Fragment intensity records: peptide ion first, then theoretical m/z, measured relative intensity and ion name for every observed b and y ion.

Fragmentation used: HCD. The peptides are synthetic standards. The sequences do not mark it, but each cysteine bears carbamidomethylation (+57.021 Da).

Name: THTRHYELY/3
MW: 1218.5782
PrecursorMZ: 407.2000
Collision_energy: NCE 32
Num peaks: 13
182.081 100 y1
239.114 28 b2
295.165 4 y2
317.164 25 b5^2+
340.162 2 b3
398.696 36 b6^2+
440.719 3 y6^2+
463.217 46 b7^2+
496.263 13 b4
519.759 4 b8^2+
633.322 37 b5
796.385 5 b6
925.427 11 b7

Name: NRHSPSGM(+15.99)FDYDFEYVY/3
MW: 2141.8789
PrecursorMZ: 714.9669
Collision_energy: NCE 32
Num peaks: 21
182.081 37 y1
271.151 9 b2
281.150 16 y2
408.210 7 b3
442.196 3 b8^2+
444.213 1 y3
495.242 20 b4
515.730 2 b9^2+
573.243 24 b10^2+
654.775 11 b11^2+
679.327 4 b6
712.288 91 b12^2+
736.349 2 b7
785.823 39 b13^2+
850.344 100 b14^2+
883.384 6 b8
931.876 15 b15^2+
1030.452 3 b9
1145.479 7 b10
1308.543 2 b11
1423.570 1 b12

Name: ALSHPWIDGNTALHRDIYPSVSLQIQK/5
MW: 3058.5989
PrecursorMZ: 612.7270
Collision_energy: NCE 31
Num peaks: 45
147.113 32 y1
185.128 38 b2
258.661 3 y4^2+
272.160 3 b3
275.171 30 y2
315.203 6 y5^2+
358.719 5 y6^2+
388.255 39 y3
408.253 2 y7^2+
409.219 29 b4
500.295 43 y9^2+
506.272 4 b5
516.314 49 y4
546.267 3 b10^2+
557.290 8 b15^3+
581.827 4 y10^2+
595.632 31 b16^3+
596.791 6 b11^2+
629.398 33 y5
632.309 3 b12^2+
633.327 19 b17^3+
687.682 27 b18^3+
688.852 16 b13^2+
692.352 21 b6
695.048 6 y18^3+
714.055 4 y19^3+
716.430 100 y6
720.032 5 b19^3+
749.043 19 b20^3+
752.397 9 y20^3+
815.499 25 y7
835.432 26 b15^2+
842.462 12 y14^2+
884.470 17 y23^3+
892.945 10 b16^2+
899.005 8 y15^2+
902.531 22 y8
920.462 7 b8
934.523 7 y16^2+
949.487 13 b17^2+
977.484 4 b9
999.583 32 y9
1031.019 29 b18^2+
1128.093 5 y20^2+
1184.635 4 y21^2+

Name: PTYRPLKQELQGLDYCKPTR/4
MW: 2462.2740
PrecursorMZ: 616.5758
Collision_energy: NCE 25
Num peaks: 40
175.119 8 y1
187.113 6 y3^2+
199.108 15 b2
251.161 3 y4^2+
331.176 16 y5^2+
364.708 5 b6^2+
373.219 77 y3
412.708 100 y6^2+
413.205 48 y10^3+
428.756 27 b7^2+
470.221 11 y7^2+
492.785 27 b8^2+
501.314 23 y4
518.272 12 b4
536.600 15 y13^3+
547.298 12 b14^3+
555.274 43 y9^2+
557.306 34 b9^2+
579.298 14 y14^3+
601.653 11 b15^3+
613.848 32 b10^2+
619.303 43 y10^2+
661.345 20 y5
675.845 38 y11^2+
677.878 20 b11^2+
697.695 5 b17^3+
701.377 9 y17^3+
706.388 9 b12^2+
728.409 9 b6
740.367 33 y12^2+
755.732 50 y18^3+
762.930 6 b13^2+
789.414 65 y19^3+
804.396 23 y13^2+
820.444 86 b14^2+
824.408 19 y6
856.504 29 b7
901.975 8 b15^2+
939.435 11 y7
981.991 16 b16^2+

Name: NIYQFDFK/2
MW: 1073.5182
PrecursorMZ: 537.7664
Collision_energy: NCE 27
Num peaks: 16
147.113 3 y1
228.134 29 b2
294.181 16 y2
342.671 1 y5^2+
391.198 5 b3
409.208 6 y3
424.203 3 y6^2+
480.745 2 y7^2+
519.256 1 b4
556.277 14 y4
666.325 3 b5
684.335 13 y5
781.352 1 b6
847.398 100 y6
928.420 1 b7
960.483 2 y7

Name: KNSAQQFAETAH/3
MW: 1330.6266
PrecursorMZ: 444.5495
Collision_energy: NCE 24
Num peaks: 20
156.077 39 y1
201.111 1 b4^2+
227.114 9 y2
243.145 2 b2
264.624 9 y5^2+
265.140 23 b5^2+
328.162 18 y3
329.169 24 b6^2+
330.177 3 b3
338.158 9 y6^2+
401.214 22 b4
402.188 3 y7^2+
402.704 11 b7^2+
457.204 51 y4
528.241 100 y5
529.273 41 b5
657.331 52 b6
675.310 46 y6
803.368 6 y7
804.400 11 b7

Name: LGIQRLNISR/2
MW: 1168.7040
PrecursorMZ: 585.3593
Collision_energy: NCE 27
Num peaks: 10
175.119 100 y1
262.151 18 y2
398.245 17 b7^2+
412.255 13 b4
443.764 11 y7^2+
489.278 20 y4
602.362 43 y5
795.484 25 b7
908.568 34 b8
995.600 74 b9

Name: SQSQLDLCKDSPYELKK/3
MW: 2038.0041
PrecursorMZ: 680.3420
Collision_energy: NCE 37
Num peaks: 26
147.113 18 y1
216.098 100 b2
275.208 24 y2
303.130 9 b3
388.292 13 y3
389.229 3 y6^2+
431.188 2 b4
432.745 1 y7^2+
517.334 6 y4
544.273 1 b5
554.306 1 y9^2+
634.321 7 y10^2+
680.398 9 y5
690.863 7 y11^2+
748.377 6 y12^2+
777.451 18 y6
804.919 5 y13^2+
864.483 17 y7
912.464 10 y15^2+
979.509 17 y8
1107.604 11 y9
1175.536 1 b10
1267.635 11 y10
1380.719 5 y11
1495.746 4 y12
1608.830 1 y13

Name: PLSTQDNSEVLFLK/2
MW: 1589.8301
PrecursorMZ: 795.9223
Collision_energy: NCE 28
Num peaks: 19
147.113 67 y1
211.144 100 b2
260.197 79 y2
298.176 44 b3
399.224 12 b4
407.265 40 y3
520.349 31 y4
527.282 15 b5
642.309 15 b6
647.338 11 y11^2+
690.854 9 y12^2+
747.396 13 y13^2+
949.535 23 y8
1064.562 54 y9
1071.495 14 b10
1184.579 12 b11
1192.621 24 y10
1293.668 33 y11
1380.701 78 y12